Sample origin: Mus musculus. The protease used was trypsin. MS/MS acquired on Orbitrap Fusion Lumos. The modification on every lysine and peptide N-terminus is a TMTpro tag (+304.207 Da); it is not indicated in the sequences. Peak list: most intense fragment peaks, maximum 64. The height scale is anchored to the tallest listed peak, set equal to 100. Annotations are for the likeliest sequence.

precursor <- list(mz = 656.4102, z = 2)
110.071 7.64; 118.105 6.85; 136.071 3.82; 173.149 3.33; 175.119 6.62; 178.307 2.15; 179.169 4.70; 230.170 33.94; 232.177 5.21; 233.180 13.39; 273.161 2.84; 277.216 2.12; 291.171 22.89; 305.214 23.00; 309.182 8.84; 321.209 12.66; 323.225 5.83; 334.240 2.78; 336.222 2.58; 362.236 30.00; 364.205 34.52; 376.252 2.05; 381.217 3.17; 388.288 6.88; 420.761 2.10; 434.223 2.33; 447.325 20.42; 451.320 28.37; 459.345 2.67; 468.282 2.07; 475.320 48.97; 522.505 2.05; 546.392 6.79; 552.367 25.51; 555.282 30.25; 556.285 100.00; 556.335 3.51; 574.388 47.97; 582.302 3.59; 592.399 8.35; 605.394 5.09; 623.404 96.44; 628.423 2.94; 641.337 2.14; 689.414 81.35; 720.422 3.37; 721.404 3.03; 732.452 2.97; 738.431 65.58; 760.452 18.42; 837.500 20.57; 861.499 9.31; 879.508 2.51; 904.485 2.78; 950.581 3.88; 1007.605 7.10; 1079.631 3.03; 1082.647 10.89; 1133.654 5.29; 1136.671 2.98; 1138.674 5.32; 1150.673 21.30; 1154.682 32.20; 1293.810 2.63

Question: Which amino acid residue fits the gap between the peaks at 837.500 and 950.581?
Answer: That is a gap of 113.081, so it matches leucine or isoleucine (L/I) (residue mass 113.084).

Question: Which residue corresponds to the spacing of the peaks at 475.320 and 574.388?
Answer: Gap of 99.068 observed, consistent with residue mass 99.068 for valine (V).

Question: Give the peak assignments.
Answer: 305.214 [tag ion], 334.240 [a1], 362.236 [b1], 447.325 [a2], 451.320 [y1], 475.320 [b2], 546.392 [a3], 552.367 [y2], 574.388 [b3], 605.394 [y3-H2O], 623.404 [y3], 689.414 [b4], 720.422 [y4-H2O], 721.404 [y4-NH3], 732.452 [a5], 738.431 [y4], 760.452 [b5], 837.500 [y5], 861.499 [b6], 950.581 [y6]

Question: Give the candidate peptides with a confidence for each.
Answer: GIVN(deam)ATK
Conf.: near certain
Other candidates: -

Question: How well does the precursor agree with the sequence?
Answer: The error is +0.3 ppm, given a calculated m/z of 656.4100.